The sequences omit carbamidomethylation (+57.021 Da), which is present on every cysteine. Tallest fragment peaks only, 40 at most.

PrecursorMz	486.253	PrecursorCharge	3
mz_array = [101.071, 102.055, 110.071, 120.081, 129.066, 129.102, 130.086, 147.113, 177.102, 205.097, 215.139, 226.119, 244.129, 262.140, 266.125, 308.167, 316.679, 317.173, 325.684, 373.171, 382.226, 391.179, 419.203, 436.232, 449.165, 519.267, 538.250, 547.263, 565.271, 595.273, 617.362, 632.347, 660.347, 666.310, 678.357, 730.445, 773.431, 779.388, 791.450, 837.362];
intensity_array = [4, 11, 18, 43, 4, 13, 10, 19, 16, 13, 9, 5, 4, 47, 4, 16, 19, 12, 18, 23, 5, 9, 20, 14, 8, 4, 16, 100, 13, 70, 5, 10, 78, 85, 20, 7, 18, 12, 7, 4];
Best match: EGLHQLLAGFEDK
Estimated probability: 0.99
Modified residues: none; Monoisotopic mass: 1455.7358 Da; Matched intensity: 85%; Cleavages seen: 8 of 12; Organism: Homo sapiens
Marked peaks: y_1 147.11 | y_2 262.14 | y_3 391.18 | y_4 538.25 | y_5 595.27 | y_6 666.31 | y_7 779.39 | b_5 565.27 | b_6 678.36 | y_1-H2O 129.10 | y_1-NH3 130.09 | y_2-H2O 244.13 | y_3-H2O 373.17 | b_4-H2O 419.20 | b_5-H2O 547.26 | b_6-H2O 660.35 | b_7-H2O 773.43 | a_1 102.06 | int AG 129.07 | int GF-CO 177.10 | int GF 205.10 | int HQ 266.13 | int GLHQ 436.23 | int GFED 449.17 | imm(Q) 101.07 | imm(H) 110.07 | imm(F) 120.08

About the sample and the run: The analysed material came from Homo sapiens. Ion dissociation was performed by HCD.